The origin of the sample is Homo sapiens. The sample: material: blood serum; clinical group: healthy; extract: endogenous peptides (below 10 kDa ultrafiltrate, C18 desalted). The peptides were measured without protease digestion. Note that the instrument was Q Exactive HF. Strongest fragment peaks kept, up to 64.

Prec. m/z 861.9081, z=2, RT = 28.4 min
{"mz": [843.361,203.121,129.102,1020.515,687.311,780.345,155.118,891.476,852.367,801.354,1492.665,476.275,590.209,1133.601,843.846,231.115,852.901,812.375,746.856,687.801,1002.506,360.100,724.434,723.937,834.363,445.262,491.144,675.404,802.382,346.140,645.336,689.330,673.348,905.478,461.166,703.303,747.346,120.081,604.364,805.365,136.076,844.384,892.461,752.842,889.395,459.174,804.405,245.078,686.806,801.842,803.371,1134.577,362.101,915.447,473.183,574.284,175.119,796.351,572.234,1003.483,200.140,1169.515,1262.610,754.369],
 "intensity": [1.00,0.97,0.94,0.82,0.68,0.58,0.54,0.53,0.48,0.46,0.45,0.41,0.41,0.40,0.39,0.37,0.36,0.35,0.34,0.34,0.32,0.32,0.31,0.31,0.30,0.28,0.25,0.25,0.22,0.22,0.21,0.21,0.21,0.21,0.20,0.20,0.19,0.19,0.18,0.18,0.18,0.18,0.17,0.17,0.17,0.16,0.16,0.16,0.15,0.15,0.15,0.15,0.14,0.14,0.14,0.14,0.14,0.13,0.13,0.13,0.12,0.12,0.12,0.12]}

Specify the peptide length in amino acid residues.
15 amino acid residues.

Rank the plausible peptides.
VMDDEIESEAKKESL, probability 0.99

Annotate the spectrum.
a2 (203.12) | y9 (1020.52) | y8 (891.48) | y4 (476.28) | b5 (590.21) | y10 (1133.60) | b2 (231.12) | precursor-H2O 2+ (852.90) | y14 2+ (812.38) | y13 2+ (746.86) | y9-H2O (1002.51) | internal DDE (360.10) | internal MDDE (491.14) | y6 (675.40) | b3 (346.14) | y12 2+ (689.33) | b4 (461.17) | b6 (703.30) | y5 (604.36) | b13 2+ (752.84) | y14-H2O 2+ (803.37) | internal MDD (362.10) | internal DDEI (473.18) | b14 2+ (796.35) | y9-NH3 (1003.48)

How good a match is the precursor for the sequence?
Compared with the calculated m/z (861.9087), the error amounts to -0.8 ppm.

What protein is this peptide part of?
Nexilin (NEXN, Q0ZGT2), residues 228 to 242.

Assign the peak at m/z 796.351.
The ion observed at m/z 796.351 is b14 2+. It represents the first 14 residues (VMDDEIESEAKKES), charge 2+.